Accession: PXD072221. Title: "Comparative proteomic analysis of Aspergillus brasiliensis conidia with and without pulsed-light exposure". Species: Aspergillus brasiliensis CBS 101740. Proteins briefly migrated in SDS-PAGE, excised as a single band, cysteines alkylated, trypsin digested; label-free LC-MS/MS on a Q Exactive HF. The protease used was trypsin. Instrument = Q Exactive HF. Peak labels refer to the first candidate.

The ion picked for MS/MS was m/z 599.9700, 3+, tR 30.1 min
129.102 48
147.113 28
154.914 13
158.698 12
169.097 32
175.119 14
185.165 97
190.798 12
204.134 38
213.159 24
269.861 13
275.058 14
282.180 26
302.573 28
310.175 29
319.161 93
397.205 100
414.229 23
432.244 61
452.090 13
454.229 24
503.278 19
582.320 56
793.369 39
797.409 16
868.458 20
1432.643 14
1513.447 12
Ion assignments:
129.102	y1-H2O
147.113	y1
185.165	a2
213.159	b2
310.175	y2
793.369	y13++
797.409	y6
868.458	y7
Best match: IVTDEDEKAMDKIYK
Estimated confidence: 90%
Formula: C78H128N18O28S | Theoretical neutral mass: 1796.8866 Da | Precursor mass error: +0.9 ppm | Share of listed intensity explained: 33% | Cleavages seen: 5 of 14 | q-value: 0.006 | From protein: ABC transporter domain-containing protein (ASPBRDRAFT_29354, A0A1L9UKX1) | Organism: Aspergillus brasiliensis | Neutral mass: 1796.888 Da | Order not shown by the fragments: I1-V2, T3-K8, M10-I13